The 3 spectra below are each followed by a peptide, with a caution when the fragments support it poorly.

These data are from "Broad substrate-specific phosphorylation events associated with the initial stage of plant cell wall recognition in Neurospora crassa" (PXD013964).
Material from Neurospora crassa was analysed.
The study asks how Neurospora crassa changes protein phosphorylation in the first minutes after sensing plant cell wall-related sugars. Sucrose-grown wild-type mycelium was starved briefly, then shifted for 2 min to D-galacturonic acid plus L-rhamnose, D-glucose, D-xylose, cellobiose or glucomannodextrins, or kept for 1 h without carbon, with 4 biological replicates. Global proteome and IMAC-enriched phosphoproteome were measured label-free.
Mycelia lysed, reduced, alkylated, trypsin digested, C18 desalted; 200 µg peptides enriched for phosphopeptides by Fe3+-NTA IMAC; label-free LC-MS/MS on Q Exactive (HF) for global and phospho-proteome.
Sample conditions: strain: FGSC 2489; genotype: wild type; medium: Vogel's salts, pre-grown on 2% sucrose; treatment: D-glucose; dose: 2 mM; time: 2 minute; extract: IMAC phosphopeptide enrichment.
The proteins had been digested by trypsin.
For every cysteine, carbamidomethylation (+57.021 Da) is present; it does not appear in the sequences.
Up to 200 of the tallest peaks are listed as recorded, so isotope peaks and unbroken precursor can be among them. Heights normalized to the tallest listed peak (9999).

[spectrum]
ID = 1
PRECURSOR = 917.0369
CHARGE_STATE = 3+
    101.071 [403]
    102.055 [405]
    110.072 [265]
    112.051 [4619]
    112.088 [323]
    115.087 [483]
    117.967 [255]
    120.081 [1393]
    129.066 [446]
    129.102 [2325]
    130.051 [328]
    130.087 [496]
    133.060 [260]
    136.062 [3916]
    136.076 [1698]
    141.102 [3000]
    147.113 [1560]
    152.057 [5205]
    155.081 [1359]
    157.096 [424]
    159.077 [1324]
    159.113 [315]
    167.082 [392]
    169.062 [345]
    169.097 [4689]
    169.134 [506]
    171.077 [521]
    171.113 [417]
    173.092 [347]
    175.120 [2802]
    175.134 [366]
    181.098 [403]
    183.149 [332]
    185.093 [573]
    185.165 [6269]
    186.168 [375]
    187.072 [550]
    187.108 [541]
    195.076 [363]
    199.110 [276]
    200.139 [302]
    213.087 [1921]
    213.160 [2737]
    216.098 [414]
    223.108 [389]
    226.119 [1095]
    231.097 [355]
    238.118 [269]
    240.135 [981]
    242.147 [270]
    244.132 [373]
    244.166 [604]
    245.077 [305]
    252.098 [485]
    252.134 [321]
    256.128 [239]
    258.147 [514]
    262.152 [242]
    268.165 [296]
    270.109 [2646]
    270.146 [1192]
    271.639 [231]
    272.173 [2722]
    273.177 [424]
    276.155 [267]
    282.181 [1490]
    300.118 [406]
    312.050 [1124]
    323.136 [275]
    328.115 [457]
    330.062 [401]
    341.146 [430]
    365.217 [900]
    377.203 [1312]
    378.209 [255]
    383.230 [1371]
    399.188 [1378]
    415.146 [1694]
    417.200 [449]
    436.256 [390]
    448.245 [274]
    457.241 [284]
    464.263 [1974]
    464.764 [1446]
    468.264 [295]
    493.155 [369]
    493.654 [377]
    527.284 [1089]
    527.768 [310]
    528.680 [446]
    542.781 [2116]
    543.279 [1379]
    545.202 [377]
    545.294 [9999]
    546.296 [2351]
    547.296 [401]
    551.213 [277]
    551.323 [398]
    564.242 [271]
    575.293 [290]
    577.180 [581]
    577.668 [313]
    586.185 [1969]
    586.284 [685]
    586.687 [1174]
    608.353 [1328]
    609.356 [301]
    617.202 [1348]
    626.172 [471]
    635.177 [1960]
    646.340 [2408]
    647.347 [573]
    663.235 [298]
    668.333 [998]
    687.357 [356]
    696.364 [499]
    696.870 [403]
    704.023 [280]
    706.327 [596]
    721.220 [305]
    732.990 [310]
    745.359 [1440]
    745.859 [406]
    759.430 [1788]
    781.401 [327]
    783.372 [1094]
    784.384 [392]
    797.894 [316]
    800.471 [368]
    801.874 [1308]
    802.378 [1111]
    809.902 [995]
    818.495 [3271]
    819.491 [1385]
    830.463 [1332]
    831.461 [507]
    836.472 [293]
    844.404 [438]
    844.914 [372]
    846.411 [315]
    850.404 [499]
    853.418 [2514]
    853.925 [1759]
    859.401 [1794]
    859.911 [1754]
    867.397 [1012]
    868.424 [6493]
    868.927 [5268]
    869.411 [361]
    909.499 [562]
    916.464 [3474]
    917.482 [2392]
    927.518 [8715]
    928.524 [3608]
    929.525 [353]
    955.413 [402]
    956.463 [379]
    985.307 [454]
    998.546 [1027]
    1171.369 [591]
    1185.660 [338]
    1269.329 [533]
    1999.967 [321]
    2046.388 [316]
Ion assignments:
147.113: y1
276.155: y2
377.203: y3
448.245: y4
545.294: y5
646.340: y6
759.430: y7
830.463: y8
927.518: y9
464.263: y9++
998.546: y10
213.160: b2
129.102: y1-H2O
130.087: y1-NH3
258.147: y2-H2O
527.284: y5-H2O
909.499: y9-H2O
185.165: a2
240.135: int(APA)
252.134: int(TAP-H2O)
270.146: int(TAP)
282.181: int(PAL)
300.118: int(PDS)
383.230: int(PALT)
399.188: int(VPDS)
415.146: int(PDSD)
551.323: int(PALTPA)
102.055: imm E
186.168: a2 isotope
378.209: y3 isotope
464.764: y9++ isotope
546.296: y5 isotope
547.296: y5 2nd isotope
647.347: y6 isotope
831.461: y8 isotope
928.524: y9 isotope
929.525: y9 2nd isotope
Best hit: LVPDSDS[Phospho]DSDS[Phospho]DADATAPALTPATEK
Match confidence: 10%
Lower-ranked matches: LVPDS[Phospho]DSDSDS[Phospho]DADATAPALTPATEK (prob. 10%); LVPDS[Phospho]DSDS[Phospho]DSDADATAPALTPATEK (prob. 10%); LVPDSDS[Phospho]DSDSDADAT[Phospho]APALTPATEK (prob. 10%); none of these (prob. 60%)

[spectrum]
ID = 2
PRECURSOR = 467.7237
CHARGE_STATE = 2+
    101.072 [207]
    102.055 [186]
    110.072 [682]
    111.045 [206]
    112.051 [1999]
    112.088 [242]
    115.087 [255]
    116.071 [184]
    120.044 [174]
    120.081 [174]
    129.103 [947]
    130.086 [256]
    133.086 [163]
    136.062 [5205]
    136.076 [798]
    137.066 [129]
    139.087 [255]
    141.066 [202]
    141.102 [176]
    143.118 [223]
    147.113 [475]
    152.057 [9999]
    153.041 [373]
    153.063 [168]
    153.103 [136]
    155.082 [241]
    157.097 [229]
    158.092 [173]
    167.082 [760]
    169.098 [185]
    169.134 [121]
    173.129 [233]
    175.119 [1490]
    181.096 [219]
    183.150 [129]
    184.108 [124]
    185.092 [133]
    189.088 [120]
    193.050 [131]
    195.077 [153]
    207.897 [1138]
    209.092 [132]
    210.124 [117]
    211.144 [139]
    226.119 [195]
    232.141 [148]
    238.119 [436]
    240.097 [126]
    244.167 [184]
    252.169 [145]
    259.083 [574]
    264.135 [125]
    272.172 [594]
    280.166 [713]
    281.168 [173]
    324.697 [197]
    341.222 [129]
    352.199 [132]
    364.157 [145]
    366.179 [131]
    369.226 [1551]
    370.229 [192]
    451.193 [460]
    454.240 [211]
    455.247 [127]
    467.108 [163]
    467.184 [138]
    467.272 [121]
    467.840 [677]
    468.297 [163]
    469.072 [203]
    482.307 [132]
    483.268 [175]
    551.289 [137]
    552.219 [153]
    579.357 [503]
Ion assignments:
175.119: y1
272.172: y2
369.226: y3
482.307: y4
579.357: y5
189.088: b2
158.092: y1-NH3
352.199: y3-NH3
324.697: y6-H3PO4++
112.088: imm R-NH3
370.229: y3 isotope
Best hit: TSS[Phospho]PLPPR
Match confidence: 90%

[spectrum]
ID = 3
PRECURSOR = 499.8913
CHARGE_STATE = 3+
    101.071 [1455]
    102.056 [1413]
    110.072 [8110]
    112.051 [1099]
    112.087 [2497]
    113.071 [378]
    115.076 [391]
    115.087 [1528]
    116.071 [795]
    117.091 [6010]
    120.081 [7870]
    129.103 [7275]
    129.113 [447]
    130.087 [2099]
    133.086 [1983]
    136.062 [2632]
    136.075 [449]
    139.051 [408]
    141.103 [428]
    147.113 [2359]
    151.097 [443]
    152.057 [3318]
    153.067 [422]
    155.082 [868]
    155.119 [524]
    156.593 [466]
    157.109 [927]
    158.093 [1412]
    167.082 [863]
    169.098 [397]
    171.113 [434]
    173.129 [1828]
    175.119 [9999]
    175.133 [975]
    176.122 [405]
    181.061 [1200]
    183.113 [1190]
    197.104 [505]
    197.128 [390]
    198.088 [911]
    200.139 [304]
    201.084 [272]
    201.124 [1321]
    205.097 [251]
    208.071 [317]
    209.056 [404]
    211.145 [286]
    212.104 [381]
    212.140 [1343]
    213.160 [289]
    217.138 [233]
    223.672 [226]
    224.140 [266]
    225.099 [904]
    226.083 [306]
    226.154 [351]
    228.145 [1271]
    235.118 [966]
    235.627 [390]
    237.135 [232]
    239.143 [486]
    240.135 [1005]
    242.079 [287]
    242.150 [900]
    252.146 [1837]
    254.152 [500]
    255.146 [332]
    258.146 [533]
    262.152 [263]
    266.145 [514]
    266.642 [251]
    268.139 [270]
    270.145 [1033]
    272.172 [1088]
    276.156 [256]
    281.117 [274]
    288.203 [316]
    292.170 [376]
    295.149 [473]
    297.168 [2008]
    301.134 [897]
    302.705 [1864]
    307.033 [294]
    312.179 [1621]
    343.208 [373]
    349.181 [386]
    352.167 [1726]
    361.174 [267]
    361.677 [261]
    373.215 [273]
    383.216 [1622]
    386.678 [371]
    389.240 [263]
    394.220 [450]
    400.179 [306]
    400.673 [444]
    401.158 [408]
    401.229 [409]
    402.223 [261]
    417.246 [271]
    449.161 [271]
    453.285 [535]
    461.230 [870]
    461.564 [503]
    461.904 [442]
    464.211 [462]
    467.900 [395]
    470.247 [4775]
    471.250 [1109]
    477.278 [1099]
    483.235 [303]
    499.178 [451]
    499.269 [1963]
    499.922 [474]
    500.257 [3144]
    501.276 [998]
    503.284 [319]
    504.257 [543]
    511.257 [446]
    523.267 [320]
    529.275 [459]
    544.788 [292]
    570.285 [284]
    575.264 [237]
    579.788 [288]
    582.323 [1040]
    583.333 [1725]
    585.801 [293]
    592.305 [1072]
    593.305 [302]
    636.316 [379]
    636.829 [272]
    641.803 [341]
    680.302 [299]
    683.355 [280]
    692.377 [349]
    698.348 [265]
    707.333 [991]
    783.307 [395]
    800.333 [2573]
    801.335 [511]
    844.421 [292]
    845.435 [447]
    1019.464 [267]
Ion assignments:
175.119: y1
312.179: y2
156.593: y2++
383.216: y3
470.247: y4
235.627: y4++
583.333: y5
292.170: y5++
845.435: y7
544.788: y9++
157.109: y1-H2O
158.093: y1-NH3
295.149: y2-NH3
636.316: y11-H3PO4++
225.099: b2-H2O
226.083: b2-NH3
101.071: a1
110.072: imm H
112.087: imm R-NH3
120.081: imm F
129.113: imm R
176.122: y1 isotope
471.250: y4 isotope
Best hit: QNS[Phospho]SRFDISAHR
Match confidence: 60%
Lower-ranked matches: QNSS[Phospho]RFDISAHR (prob. 40%)